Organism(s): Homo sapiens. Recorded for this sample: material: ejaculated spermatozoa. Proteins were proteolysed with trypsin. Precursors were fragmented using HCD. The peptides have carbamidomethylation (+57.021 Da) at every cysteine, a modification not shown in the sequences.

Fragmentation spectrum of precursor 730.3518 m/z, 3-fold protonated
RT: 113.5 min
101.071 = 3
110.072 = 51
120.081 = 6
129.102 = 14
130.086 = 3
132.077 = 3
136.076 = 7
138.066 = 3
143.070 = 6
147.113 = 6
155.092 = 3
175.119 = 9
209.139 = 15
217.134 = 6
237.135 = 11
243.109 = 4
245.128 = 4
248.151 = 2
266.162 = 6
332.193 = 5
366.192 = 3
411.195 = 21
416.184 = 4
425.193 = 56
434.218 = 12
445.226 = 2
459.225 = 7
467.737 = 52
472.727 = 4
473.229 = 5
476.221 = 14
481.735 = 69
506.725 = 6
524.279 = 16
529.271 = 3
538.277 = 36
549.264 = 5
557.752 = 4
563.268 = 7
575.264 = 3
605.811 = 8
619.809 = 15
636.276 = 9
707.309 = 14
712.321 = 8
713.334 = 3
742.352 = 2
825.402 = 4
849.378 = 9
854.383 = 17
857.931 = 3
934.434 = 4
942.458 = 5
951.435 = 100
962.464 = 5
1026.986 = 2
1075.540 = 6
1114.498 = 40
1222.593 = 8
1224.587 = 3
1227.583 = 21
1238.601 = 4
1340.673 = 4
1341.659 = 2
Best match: HKQCTGHIIYPFASDCVR
Match probability: 99%
Could also be: n/a
Modifications: only the fixed ones; Chemical formula: C95H145N29O27S2; Mass error: +1.3 ppm; Matched intensity: 70%; Cleavages seen: 11 of 17; Source protein: Protein PROCA1 (PROCA1, Q8NCQ7); Position in protein: 71-88; Organism: Homo sapiens; Observed mass: 2188.034 Da; Stretches of unproven order: H1-K2, Q3-G6, S14-D15, C16-V17
Peaks accounted for:
101.071 = 3 Imm-Q
110.072 = 51 Imm-H
120.081 = 6 Imm-F
129.102 = 14 ?
130.086 = 3 ?
132.077 = 3 ?
136.076 = 7 Imm-Y
138.066 = 3 ?
143.070 = 6 ?
147.113 = 6 ?
155.092 = 3 ?
175.119 = 9 y1
209.139 = 15 ?
217.134 = 6 int. PF-CO
237.135 = 11 ?
243.109 = 4 ?
245.128 = 4 int. PF
248.151 = 2 b2-H2O
266.162 = 6 b2
332.193 = 5 ?
366.192 = 3 ?
411.195 = 21 ?
416.184 = 4 b7-H2O++
425.193 = 56 b7++
434.218 = 12 y3
445.226 = 2 ?
459.225 = 7 ?
467.737 = 52 ?
472.727 = 4 b8-H2O++
473.229 = 5 b8-H2O++ isotope
476.221 = 14 y8++
481.735 = 69 b8++
506.725 = 6 ?
524.279 = 16 ?
529.271 = 3 b9-H2O++
538.277 = 36 b9++
549.264 = 5 ?
557.752 = 4 y9++
563.268 = 7 ?
575.264 = 3 ?
605.811 = 8 ?
619.809 = 15 b10++
636.276 = 9 y5
707.309 = 14 y6
712.321 = 8 b6
713.334 = 3 ?
742.352 = 2 ?
825.402 = 4 ?
849.378 = 9 b7
854.383 = 17 y7
857.931 = 3 ?
934.434 = 4 ?
942.458 = 5 ?
951.435 = 100 y8
962.464 = 5 b8
1026.986 = 2 ?
1075.540 = 6 b9
1114.498 = 40 y9
1222.593 = 8 ?
1224.587 = 3 ?
1227.583 = 21 y10
1238.601 = 4 b10
1340.673 = 4 y11
1341.659 = 2 ?